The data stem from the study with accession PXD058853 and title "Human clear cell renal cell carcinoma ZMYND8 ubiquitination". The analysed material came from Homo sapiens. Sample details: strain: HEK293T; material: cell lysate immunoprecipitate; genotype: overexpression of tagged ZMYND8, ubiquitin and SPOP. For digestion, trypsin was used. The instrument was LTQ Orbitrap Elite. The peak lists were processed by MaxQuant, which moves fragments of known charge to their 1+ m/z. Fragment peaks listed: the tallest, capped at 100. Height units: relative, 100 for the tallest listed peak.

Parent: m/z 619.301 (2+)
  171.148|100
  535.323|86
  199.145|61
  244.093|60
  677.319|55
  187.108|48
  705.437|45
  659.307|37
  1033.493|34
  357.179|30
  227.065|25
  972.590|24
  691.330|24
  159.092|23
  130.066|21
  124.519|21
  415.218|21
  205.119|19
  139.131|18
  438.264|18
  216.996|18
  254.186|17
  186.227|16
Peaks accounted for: 205.12 y2 +VS; 199.15 b2 +VV; 415.22 b4 +SE; 677.32 b6 +DF; 1033.49 b9 +LQD; 187.11 y2-18; 691.33 y6-17; 659.31 b6-18; 171.15 a2; 244.09 int. QD; 357.18 int. LQD
Candidate sequences:
#1 VVSEDFLQDVS: medium
Observed mass: 1236.587 Da